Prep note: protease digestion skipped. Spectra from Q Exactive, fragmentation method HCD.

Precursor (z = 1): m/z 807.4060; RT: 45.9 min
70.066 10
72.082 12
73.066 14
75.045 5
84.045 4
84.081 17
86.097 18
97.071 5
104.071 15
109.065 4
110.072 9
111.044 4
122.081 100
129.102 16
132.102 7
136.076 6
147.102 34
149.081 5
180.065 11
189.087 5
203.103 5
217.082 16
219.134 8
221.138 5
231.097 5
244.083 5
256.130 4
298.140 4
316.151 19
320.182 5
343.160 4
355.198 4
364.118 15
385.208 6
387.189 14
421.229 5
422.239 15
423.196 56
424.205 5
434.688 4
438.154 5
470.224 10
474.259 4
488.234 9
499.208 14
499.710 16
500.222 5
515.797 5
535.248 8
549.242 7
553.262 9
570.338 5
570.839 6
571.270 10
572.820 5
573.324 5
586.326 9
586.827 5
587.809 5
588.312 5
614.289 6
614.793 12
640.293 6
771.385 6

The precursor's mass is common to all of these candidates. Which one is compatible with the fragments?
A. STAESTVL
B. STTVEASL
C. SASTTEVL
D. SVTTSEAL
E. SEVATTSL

E, SEVATTSL. Series b and y, matched ions: 2 for A, 3 for B, 1 for C, 1 for D and 8 for E.

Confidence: 0.99
Identified fragments: b3+ 316.151; immonium L/I 86.097; b2+ 217.082; b4+ 387.189; immonium V 72.082; b5-H2O+ 470.224; b6-H2O+ 571.270; b5+ 488.234; y2+ 219.134; y1+ 132.102; y6-H2O+ 573.324; a2+ 189.087; y4+ 421.229; y3+ 320.182; immonium E-H2O 84.045; y5-H2O+ 474.259